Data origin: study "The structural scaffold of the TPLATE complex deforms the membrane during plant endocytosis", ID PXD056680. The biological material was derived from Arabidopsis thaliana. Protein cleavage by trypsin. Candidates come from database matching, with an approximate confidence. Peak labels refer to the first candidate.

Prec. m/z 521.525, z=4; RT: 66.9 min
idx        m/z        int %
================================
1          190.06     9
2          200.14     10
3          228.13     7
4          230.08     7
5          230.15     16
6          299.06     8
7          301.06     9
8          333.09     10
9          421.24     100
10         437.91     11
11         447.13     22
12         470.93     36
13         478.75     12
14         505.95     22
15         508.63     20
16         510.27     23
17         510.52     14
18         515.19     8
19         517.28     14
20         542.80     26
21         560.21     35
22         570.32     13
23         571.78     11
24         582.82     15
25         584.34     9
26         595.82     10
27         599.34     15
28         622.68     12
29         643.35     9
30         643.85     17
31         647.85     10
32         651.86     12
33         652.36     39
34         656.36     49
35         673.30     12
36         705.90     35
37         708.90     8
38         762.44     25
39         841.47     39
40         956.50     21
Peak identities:
517.28  y4
841.47  y7 +PAR
421.24  y7 2+
956.50  y8 +D
478.75  y8 2+
542.80  y9 2+ +K
599.34  y10 2+ +L
656.36  y11 2+ +N
437.91  y11 3+
705.90  y12 2+ +V
470.93  y12 3+
762.44  y13 2+ +L
508.63  y13 3+
584.34  y15 3+ +NL
622.68  y16 3+ +D
333.09  b2 +(cam)-C(cam)D
447.13  b3 +N
560.21  b4 +L
673.30  b5 +L
647.85  y11-NH3 2+
190.06  a1
200.14  NL-CO internal
228.13  NL internal
230.08  DN internal
Ranking:
#1 (cam)-C(cam)DNLLVNLKDPARPIC(cam)K, probability 75%
#2 C(cam)D(cam)NLLVNLKDPARPIC(cam)K, probability 15%
The fragments leave the site open.
Neutral mass: 2082.071 Da